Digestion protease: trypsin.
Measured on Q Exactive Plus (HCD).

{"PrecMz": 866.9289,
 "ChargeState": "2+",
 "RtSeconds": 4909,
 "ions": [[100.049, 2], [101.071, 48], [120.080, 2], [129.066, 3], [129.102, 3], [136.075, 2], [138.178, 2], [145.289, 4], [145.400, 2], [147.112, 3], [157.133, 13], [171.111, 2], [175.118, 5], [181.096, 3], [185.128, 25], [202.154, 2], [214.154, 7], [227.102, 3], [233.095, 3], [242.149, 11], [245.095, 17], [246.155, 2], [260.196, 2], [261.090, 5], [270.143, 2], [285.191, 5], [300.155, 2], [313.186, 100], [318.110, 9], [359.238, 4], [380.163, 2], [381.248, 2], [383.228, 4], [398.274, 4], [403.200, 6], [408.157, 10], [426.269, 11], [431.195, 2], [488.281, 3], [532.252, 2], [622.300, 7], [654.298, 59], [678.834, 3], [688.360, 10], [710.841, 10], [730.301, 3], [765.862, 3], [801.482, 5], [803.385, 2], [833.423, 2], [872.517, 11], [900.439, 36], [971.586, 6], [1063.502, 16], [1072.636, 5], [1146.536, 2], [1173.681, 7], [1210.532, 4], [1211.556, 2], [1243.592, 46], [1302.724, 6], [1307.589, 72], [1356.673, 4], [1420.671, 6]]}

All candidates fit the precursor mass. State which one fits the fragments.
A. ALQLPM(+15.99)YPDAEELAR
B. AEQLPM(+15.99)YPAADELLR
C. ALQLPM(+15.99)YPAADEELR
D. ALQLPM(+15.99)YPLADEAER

Answer: A, ALQLPM(+15.99)YPDAEELAR.

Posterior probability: 0.99
Ions assigned:
| m/z | ion |
|---|---|
| 313.186 | b3 |
| 1307.589 | y11 |
| 654.298 | y11++ |
| 101.071 | imm. Q |
| 1243.592 | y11-CH4SO |
| 900.439 | y8 |
| 185.128 | b2 |
| 245.095 | internal-PM(+15.99) |
| 1063.502 | y9 |
| 157.133 | a2 |
| 426.269 | b4 |
| 242.149 | internal-LQ |
| 408.157 | internal-PM(+15.99)Y |
| 710.841 | y12++ |
| 688.360 | y6 |
| 622.300 | y11-CH4SO++ |
| 214.154 | internal-LQ-CO |
| 1420.671 | y12 |
| 175.118 | y1 |
| 285.191 | a3 |
| 398.274 | a4 |
| 1210.532 | y10 |
| 1356.673 | y12-CH4SO |
| 359.238 | y3 |
| 765.862 | y13-H2O++ |
| 488.281 | y4 |
| 246.155 | y2 |
| 532.252 | y9++ |
| 803.385 | y7 |
| 1146.536 | y10-CH4SO |
| 833.423 | b7 |
| 136.075 | imm. Y |